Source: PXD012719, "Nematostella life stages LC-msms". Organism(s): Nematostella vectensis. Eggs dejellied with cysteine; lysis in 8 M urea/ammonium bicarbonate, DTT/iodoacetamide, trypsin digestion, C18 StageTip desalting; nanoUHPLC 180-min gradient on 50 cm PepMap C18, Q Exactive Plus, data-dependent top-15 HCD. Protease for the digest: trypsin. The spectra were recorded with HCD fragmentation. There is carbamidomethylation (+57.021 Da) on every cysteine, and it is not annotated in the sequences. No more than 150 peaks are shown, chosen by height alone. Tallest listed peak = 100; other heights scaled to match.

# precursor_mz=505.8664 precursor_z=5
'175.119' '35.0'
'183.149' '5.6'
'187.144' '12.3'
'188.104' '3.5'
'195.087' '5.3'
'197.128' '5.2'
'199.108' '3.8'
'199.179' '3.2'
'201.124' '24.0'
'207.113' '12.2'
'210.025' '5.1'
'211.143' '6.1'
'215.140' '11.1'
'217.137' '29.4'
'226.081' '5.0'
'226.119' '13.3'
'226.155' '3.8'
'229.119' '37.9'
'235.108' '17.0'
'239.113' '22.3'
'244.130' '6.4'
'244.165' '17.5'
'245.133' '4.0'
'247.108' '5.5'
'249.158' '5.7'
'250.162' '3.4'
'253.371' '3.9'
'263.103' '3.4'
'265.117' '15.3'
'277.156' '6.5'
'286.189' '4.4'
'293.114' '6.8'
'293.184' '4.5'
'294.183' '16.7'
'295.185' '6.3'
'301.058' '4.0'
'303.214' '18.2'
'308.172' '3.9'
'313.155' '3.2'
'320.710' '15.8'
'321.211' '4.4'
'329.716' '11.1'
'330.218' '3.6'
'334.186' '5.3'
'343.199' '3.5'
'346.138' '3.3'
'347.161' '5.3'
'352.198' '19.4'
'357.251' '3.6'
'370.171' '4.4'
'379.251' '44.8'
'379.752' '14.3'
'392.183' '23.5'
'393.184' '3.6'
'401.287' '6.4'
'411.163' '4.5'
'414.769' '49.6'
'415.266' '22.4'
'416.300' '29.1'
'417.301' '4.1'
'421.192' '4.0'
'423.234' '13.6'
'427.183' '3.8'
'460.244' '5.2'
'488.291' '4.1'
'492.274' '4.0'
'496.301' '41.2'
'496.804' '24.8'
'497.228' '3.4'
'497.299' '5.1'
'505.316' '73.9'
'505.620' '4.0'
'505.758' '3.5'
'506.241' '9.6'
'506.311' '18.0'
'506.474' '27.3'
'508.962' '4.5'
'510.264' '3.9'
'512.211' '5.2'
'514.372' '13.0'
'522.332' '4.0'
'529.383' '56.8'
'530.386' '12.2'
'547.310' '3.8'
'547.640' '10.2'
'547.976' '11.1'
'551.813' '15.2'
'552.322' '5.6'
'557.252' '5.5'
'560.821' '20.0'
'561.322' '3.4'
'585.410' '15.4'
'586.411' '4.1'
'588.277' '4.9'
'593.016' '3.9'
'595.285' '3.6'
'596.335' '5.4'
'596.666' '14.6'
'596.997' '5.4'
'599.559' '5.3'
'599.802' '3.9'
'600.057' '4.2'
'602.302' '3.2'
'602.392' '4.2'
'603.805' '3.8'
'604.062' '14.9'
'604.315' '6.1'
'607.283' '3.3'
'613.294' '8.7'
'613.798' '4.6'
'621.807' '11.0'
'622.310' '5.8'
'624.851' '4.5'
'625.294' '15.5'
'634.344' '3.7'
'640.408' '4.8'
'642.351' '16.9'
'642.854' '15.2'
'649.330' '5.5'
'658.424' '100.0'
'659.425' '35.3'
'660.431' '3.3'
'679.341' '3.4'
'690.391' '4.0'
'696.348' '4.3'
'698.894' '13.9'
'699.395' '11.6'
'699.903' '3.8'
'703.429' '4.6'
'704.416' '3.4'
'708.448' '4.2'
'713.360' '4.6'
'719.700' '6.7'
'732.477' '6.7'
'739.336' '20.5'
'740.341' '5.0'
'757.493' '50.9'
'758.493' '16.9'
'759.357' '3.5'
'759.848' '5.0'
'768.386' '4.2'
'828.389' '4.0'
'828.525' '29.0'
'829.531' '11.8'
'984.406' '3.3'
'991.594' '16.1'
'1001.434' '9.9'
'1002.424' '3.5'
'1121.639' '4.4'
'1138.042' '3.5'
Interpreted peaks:
175.119: y1
303.214: y2
416.300: y3
529.383: y4
658.424: y5
329.716: y5^2+
757.493: y6
379.251: y6^2+
828.525: y7
414.769: y7^2+
991.594: y8
496.301: y8^2+
560.821: y9^2+
642.351: y10^2+
698.894: y11^2+
508.962: y12^3+
547.310: y13^3+
596.335: y14^3+
634.344: y15^3+
215.140: b2
352.198: b3
423.234: b4
510.264: b5
625.294: b6
313.155: b6^2+
739.336: b7
370.171: b7^2+
1001.434: b9
621.807: b11^2+
286.189: y2-17
640.408: y5-18
320.710: y5-18^2+
551.813: y9-18^2+
197.128: b2-18
334.186: b3-18
607.283: b6-18
984.406: b9-17
613.294: b11-17^2+
759.357: b13-17^2+
187.144: a2
201.124: int(VE-28)
207.113: int(YA-28)
229.119: int(VE)
235.108: int(YA)
239.113: int(TH)
244.130: int(DK)
249.158: int(LY-28)
263.103: int(FD)
265.117: int(YE-28)
277.156: int(LY)
293.114: int(YE)
411.163: int(HASD)
321.211: y5-18^2+ iso1
330.218: y5^2+ iso1
379.752: y6^2+ iso1
417.301: y3 iso1
496.804: y8^2+ iso1
530.386: y4 iso1
561.322: y9^2+ iso1
613.798: b11-17^2+ iso1
622.310: b11^2+ iso1
642.854: y10^2+ iso1
659.425: y5 iso1
660.431: y5 iso2
699.395: y11^2+ iso1
699.903: y11^2+ iso2
740.341: b7 iso1
758.493: y6 iso1
829.531: y7 iso1
ID: ITHASDNFDKLYEYAVELIKR
Estimated confidence: 99%
Formula: C115H177N29O35
Precursor mass error: -0.2 ppm
Matched intensity: 64%
Bond coverage: 19 of 20
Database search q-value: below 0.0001
Order taken from the database: I1-T2